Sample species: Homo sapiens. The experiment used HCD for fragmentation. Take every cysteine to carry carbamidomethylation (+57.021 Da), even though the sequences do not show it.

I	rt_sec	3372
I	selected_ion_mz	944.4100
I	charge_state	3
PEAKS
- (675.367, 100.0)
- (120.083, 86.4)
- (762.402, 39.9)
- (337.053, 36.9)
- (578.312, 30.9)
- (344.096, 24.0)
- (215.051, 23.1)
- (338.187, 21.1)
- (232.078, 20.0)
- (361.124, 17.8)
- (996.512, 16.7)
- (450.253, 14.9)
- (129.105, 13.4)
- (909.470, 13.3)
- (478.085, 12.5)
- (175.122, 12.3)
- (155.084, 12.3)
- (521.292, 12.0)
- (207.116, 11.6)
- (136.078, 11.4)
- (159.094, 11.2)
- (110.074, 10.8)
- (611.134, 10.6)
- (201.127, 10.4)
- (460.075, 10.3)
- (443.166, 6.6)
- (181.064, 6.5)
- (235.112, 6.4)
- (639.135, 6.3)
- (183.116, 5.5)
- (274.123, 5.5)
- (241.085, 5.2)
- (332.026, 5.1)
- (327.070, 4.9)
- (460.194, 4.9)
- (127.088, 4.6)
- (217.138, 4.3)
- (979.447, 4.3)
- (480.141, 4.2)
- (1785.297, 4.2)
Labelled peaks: 175.12 [y1 +R] | 450.25 [y4 +GAF] | 521.29 [y5 +A] | 578.31 [y6 +G] | 675.37 [y7 +P] | 338.19 [y7^2] | 762.40 [y8 +S] | 909.47 [y9 +F] | 996.51 [y10 +S] | 274.12 [b2-H2O] | 127.09 [int PG-CO] | 155.08 [int PG] | 207.12 [int FS-CO] | 235.11 [int FS] | 110.07 [immonium H] | 120.08 [immonium F]
Plausible peptides:
- (carb)-TFSSSFPGHSDFSSSSFSFSPGAGAFR - 0.90
PTMs: carbamylation on the N-terminus | Chemical formula: C127H171N33O42 | Monoisotopic mass: 2830.2259 Da | Matched intensity: 60% | Bond coverage: 8 of 26 | From protein: DnaJ homolog subfamily B member 2 (DNAJB2, P25686) | Protein positions: 139-165 | Precursor neutral mass: 2830.208 Da | Order taken from the database: T1-F17, G24-F26